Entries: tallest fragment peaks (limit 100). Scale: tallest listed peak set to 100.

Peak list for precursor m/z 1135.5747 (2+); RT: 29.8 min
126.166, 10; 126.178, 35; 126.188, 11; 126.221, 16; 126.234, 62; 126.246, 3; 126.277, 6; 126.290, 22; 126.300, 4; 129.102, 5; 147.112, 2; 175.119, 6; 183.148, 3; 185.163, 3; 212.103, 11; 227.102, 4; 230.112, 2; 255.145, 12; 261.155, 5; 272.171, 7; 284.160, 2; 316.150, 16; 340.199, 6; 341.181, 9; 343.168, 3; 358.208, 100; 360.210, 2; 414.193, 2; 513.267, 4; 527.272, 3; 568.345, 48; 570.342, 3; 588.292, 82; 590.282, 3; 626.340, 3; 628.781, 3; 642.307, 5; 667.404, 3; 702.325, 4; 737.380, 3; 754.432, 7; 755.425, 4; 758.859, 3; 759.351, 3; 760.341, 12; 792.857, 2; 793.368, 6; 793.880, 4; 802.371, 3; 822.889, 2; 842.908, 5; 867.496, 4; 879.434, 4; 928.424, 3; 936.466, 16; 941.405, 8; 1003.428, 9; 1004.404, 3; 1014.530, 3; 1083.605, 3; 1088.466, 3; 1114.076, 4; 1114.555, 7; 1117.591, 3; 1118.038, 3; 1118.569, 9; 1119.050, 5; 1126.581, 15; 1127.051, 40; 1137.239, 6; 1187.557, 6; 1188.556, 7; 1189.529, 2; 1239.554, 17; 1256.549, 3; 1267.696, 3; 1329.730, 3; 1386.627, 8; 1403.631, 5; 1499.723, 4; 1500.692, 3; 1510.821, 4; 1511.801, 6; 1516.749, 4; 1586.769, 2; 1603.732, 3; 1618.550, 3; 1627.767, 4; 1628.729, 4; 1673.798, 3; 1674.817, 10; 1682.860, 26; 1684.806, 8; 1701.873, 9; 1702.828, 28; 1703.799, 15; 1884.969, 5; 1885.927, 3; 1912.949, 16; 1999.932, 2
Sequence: VIGENIQLFPRGGEGDMGGAPR (very likely, 90%)
PTMs: none
Calculated mass: 2269.1273 Da
Bonds covered: 10 of 21
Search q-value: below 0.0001
Source protein: Single-stranded DNA-binding protein (Amuc_1863, B2UN66)
Residues: 100-121
Taxon: Akkermansia muciniphila
Observed mass: 2269.135 Da
Stretches of unproven order: V1-E4, F9-R11, G12-E14, G15-D16, M17-A20
Fragment assignments: 175.119 is y1, 185.163 is a2, 255.145 is y2-NH3, 272.171 is y2, 513.267 is b5, 588.292 is y6, 626.340 is b6, 702.325 is y14(2+), 737.380 is b7-NH3, 758.859 is y15(2+), 760.341 is y8, 822.889 is y16(2+), 867.496 is b8, 879.434 is y17(2+), 936.466 is y18(2+), 1003.428 is y11, 1126.581 is precursor-H2O(2+), 1127.051 is precursor-NH3(2+), 1239.554 is y13-NH3, 1267.696 is b11, 1386.627 is y14-NH3, 1403.631 is y14, 1499.723 is y15-NH3, 1510.821 is b14, 1516.749 is y15, 1627.767 is y16-NH3, 1682.860 is b16

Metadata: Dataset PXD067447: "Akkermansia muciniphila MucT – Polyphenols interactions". Source species: Akkermansia muciniphila ATCC BAA-835. Recorded for this sample: strain: MucT (ATCC BAA-835); material: cells; medium: basal medium; treatment: vehicle control; time: 21 h. Protease used: trypsin. Which instrument and fragmentation? Orbitrap Exploris 480 and HCD.